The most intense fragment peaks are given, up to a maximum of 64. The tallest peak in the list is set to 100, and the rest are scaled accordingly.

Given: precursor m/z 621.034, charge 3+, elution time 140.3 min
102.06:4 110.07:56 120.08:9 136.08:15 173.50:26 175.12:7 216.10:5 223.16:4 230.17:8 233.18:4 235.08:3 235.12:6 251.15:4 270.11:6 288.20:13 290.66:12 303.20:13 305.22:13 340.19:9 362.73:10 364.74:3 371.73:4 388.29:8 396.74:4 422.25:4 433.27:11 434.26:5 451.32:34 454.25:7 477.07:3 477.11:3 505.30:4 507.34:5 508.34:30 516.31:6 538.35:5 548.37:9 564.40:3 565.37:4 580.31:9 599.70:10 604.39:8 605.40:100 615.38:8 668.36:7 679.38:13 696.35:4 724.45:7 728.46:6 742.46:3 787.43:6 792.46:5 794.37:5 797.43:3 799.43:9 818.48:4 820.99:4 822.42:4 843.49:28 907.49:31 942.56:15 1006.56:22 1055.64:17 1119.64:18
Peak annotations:
- Imm-H, 110.07
- int. LH-CO, 223.16
- int. HP, 235.12
- int. LH, 251.15
- y(3)++, 303.20
- whole tag, 305.22
- y(4)++, 371.73
- b(1), 433.27
- y(1), 451.32
- y(2), 508.34
- b(2)-CH4SO, 516.31
- b(2), 580.31
- prec-CH4SO+++, 599.70
- y(3), 605.40
- b(3)-CH4SO, 615.38
- b(3), 679.38
- y(4)-H2O, 724.45
- b(4)-CH4SO, 728.46
- y(4), 742.46
- b(4), 792.46
- b(5)-CH4SO, 843.49
- b(5), 907.49
- b(6)-CH4SO, 942.56
- b(6), 1006.56
- b(7)-CH4SO, 1055.64
- b(7), 1119.64
Best hit: (+304.21)-QM(+15.99)VIDVLHPGK(+304.21), 99%
Modified residues: a TMTpro tag on the N-terminus, oxidation on M2 and a TMTpro tag on K11 | Monoisotopic mass: 1860.0788 Da | Intensity explained: 65% | Backbone bonds with an ion: 10 of 10 | Measured neutral mass: 1860.080 Da

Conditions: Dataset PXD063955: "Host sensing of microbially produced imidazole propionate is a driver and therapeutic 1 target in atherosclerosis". The sample comes from Mus musculus. Digest: trypsin. Acquisition details: instrument Orbitrap Fusion, fragmentation HCD.